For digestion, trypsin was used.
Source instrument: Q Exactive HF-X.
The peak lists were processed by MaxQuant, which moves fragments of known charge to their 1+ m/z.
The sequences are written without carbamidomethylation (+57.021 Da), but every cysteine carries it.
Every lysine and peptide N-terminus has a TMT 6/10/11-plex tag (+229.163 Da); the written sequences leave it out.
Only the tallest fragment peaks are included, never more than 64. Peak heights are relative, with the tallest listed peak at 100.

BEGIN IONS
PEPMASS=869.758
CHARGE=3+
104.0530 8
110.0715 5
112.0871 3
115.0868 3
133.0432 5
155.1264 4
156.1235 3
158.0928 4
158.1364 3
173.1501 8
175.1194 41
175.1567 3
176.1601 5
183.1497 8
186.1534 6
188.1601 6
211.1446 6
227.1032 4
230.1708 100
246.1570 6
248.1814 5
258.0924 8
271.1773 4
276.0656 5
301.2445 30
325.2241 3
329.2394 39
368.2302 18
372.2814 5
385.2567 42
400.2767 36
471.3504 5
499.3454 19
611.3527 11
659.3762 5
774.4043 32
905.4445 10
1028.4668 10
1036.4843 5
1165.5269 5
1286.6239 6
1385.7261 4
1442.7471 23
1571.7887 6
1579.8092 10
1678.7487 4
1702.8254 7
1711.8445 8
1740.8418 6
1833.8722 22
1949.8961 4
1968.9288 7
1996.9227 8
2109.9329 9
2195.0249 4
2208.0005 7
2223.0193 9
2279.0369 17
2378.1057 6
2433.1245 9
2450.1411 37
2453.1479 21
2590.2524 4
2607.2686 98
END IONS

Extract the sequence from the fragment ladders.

Given a precursor m/z of 869.758 and a charge of 3+, the neutral mass equals 2606.252 Da.

y series, read from the C-terminus, beginning at water plus a proton (19.018):
y1 175.1194: +156.1016 = R
y3 385.2567: +210.1373 = possibly L/I + P
y5 611.3527: +226.0960 = possibly E + P
y 1028.4668: +417.1141 = a stretch that the mass alone does not identify
y 1385.7261: +357.2593 = K(+229.16)
y 1442.7471: +57.0210 = G
y 1571.7887: +129.0416 = E
y 1702.8254: +131.0367 = M
y 1833.8722: +131.0468 = M
y 2208.0005: +374.1283 = a stretch that the mass alone does not identify
y 2279.0369: +71.0364 = A
MH+ minus the last y ion: 328.22 = V with the terminal +229.16

b ions: N-terminus first, starting mass one proton (1.007):
b1 329.2394: +328.2321 = V with the terminal +229.16
b2 400.2767: +71.0373 = A
b3 499.3454: +99.0687 = V
b4 659.3762: +160.0308 = C(+57.02)
b5 774.4043: +115.0281 = D
b6 905.4445: +131.0402 = M
b7 1036.4843: +131.0398 = M
b8 1165.5269: +129.0426 = E
b10 1579.8092: +414.2823 = possibly G + K(+229.16)
b 1996.9227: +417.1135 = a stretch that the mass alone does not identify
b 2223.0193: +226.0966 = possibly E + P
MH+ minus water minus the last b ion: 366.23 = a stretch that the mass alone does not identify

Reading, N- to C-terminus: VAVCDMMEGK[417.1135][226.0966][210.1373]R (unresolved stretches are given as masses).

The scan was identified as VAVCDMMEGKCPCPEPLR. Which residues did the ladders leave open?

417.1135 Da is C[+57.0215]PC[+57.0215], whose residues add up to 417.114.
226.0966 Da is PE, whose residues add up to 226.095.
210.1373 Da is PL, whose residues add up to 210.137.
Peptide mass: 2606.255 Da (calculated).

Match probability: 99%
Peak assignments:
230.1708: intact tag
2607.2686: prec
385.2567: y3
175.1194: y1
329.2394: b1
400.2767: b2
774.4043: b5
301.2445: a1
1442.7471: y10
1833.8722: y13
499.3454: b3
368.2302: y3-NH3
2279.0369: y17
611.3527: y5
905.4445: b6
1579.8092: b10
1028.4668: y8
2223.0193: b15
258.0924: internal-CP
1996.9227: b13
183.1497: internal-PL-CO
104.0530: M immonium
1968.9288: a13
2208.0005: y16
1702.8254: y12
1571.7887: y11
211.1446: internal-PL
1165.5269: b8
133.0432: C(cam) immonium
276.0656: internal-CD
1036.4843: b7
659.3762: b4
372.2814: a2
471.3504: a3
158.0928: y1-NH3
2195.0249: a15
227.1032: internal-PE
1385.7261: y9
271.1773: y2-NH3
112.0871: R-NH3 immonium